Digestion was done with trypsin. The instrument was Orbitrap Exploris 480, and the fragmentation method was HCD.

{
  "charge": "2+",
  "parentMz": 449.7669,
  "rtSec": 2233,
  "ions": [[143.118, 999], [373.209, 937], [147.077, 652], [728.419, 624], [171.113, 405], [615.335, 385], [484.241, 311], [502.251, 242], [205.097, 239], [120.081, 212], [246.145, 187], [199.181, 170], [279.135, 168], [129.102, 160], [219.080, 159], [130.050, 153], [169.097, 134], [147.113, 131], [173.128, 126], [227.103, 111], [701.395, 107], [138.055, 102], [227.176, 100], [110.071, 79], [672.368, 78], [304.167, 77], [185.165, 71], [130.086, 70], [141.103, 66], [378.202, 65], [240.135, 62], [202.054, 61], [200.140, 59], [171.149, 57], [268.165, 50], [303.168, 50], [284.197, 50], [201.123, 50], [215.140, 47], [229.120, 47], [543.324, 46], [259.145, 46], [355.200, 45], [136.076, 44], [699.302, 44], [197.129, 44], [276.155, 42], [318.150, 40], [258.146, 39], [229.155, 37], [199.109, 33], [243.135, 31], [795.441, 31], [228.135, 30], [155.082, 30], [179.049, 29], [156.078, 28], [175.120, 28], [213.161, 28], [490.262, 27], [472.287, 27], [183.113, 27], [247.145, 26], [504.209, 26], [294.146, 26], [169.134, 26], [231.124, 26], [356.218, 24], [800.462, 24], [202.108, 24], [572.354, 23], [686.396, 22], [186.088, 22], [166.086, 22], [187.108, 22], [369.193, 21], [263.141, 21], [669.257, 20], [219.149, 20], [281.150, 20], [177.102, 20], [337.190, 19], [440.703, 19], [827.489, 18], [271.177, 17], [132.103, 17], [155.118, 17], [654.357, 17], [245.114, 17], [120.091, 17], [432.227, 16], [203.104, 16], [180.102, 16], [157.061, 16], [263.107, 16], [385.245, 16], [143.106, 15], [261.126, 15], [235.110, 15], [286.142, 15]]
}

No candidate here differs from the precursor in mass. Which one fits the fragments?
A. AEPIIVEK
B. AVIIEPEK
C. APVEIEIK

The answer is B, AVIIEPEK. Number of matched b and y ions: 3 for A, 9 for B and 4 for C.

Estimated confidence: confident
Assigned peaks: a2 143.118, y3 373.209, y6 728.419, b2 171.113, y5 615.335, y4-H2O 484.241, y4 502.251, internal-II-CO 199.181, y1-H2O 129.102, y1 147.113, internal-EP 227.103, internal-II 227.176, internal-VI-CO 185.165, y1-NH3 130.086, b3 284.197, internal-IE-CO 215.140, y3-H2O 355.200, y2 276.155, y2-H2O 258.146, internal-EP-CO 199.109, internal-IE 243.135, internal-VI 213.161, internal-IIE 356.218, y7 827.489